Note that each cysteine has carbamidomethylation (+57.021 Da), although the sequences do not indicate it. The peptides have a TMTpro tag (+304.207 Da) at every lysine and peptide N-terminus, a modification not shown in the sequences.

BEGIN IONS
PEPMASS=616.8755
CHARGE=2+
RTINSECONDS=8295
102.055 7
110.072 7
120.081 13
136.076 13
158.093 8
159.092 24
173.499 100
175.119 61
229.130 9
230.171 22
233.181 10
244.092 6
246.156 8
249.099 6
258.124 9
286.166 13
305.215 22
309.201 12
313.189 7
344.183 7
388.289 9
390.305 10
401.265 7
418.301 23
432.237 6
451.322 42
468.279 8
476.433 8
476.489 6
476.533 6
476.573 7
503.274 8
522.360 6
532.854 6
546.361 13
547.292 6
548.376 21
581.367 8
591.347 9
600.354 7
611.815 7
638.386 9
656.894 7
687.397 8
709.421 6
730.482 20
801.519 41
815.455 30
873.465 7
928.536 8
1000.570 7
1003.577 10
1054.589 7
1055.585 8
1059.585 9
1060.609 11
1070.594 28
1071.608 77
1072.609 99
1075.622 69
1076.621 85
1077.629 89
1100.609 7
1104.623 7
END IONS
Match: IQAIAWAR [secure]
Modified residues: only the fixed ones
Calculated mass: 1231.7362 Da
Intensity explained: 24%
From protein: CTP synthase 1 (Ctps1, P70698)
Species: Mus musculus
Neutral mass: 1231.736 Da
Order not shown by the fragments: A3-I4
Explained peaks: 175.12: y1, 246.16: y2, 432.24: y3, 503.27: y4, 687.40: y6, 815.46: y7, 418.30: b1, 546.36: b2, 730.48: b4, 801.52: b5, 158.09: y1-NH3, 229.13: y2-NH3, 390.31: a1, 313.19: int QAI, 159.09: imm W, 305.22: cleaved tag

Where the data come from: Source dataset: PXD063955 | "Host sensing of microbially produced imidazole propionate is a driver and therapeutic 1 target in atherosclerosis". The sample derives from Mus musculus. Cells lysed in 2% SDS/TCEP buffer with protease and phosphatase inhibitors, boiled, clarified; protein digested and analysed by LC-MS/MS on an Orbitrap Fusion, likely isobaric-labelled multiplexes with peptide fractions. Protein cleavage by trypsin. Acquisition: HCD on Orbitrap Fusion.